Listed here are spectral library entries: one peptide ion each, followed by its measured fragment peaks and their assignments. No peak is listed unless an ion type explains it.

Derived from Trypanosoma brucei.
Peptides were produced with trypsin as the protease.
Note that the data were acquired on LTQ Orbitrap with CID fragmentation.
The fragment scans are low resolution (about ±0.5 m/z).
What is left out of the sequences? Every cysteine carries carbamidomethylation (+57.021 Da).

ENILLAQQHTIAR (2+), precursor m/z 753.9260
244.22 5 b2
339.10 16 b3-H2O
357.24 12 b3
359.24 9 y3
452.26 11 b4-H2O
460.30 19 y4
461.38 7 y4 iso1
462.67 13 y8²⁺
470.21 10 b4
519.61 26 y9²⁺
555.38 4 a5
566.30 17 b5-NH3
567.29 7 b5-NH3 iso1
576.07 31 y10²⁺
579.38 10 y5-H2O
583.26 8 b5
597.32 36 y5
598.39 7 y5 iso1
689.62 16 y12²⁺
707.48 5 y6-H2O
725.39 55 y6
726.48 7 y6 iso1
745.12 56 prec-H2O²⁺
835.44 8 y7-H2O
853.59 74 y7
854.51 8 y7 iso1
893.56 4 b8-NH3
907.51 15 y8-NH3
924.48 100 y8
925.46 50 y8 iso1
1037.59 56 y9
1038.54 31 y9 iso1
1130.61 5 b10-H2O
1133.60 4 y10-NH3
1150.69 17 y10
1151.67 6 y10 iso1
1261.63 5 b11
Confidence in the match: 99%